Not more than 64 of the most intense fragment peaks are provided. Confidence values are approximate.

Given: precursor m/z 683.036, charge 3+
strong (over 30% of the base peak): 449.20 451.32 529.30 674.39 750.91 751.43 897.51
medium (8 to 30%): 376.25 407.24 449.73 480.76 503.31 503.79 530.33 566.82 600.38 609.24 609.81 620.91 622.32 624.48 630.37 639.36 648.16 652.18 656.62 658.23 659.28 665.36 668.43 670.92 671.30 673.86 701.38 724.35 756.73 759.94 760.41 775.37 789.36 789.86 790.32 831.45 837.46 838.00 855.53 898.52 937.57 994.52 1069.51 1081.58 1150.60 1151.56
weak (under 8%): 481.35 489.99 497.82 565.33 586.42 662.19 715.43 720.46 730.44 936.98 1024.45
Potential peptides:
1. [TMTpro]-APLGSTFGDPVTAPAWR [high]
Modifications: a TMTpro tag on the N-terminus | Molecular formula: C88[13C]7H144N22[15N]2O26 | Intensity explained: 47% | Source protein: Putative signal peptide protein (KY5_5106, A0A291QF64) | Position in protein: 153-169 | Species: Streptomyces formicae | Neutral mass: 2046.086 Da
Fragment annotation:
376.25  b1
449.20  y8²⁺
497.82  y9-H2O²⁺
529.30  y4
530.33  y4 M+1
566.82  b9-H2O²⁺
586.42  b3
600.38  y5
624.48  b10²⁺
673.86  b11²⁺
701.38  y6
715.43  b12-H2O²⁺
724.35  b12²⁺
730.44  b5
750.91  b13-H2O²⁺
759.94  b13²⁺
831.45  b6
897.51  y8
898.52  y8 M+1
936.98  b16²⁺
1069.51  y10
1150.60  b9
1151.56  b9 M+1

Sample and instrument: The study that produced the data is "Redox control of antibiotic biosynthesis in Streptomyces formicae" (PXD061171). Species sampled: Streptomyces formicae. Recorded for this sample: material: whole-cell biomass; medium: SFM agar; time: 5 days growth. Protease for the digest: trypsin. The mass spectrometer used was Orbitrap Eclipse, with CID as the fragmentation method. Expect fragment mass errors of up to 0.5 m/z.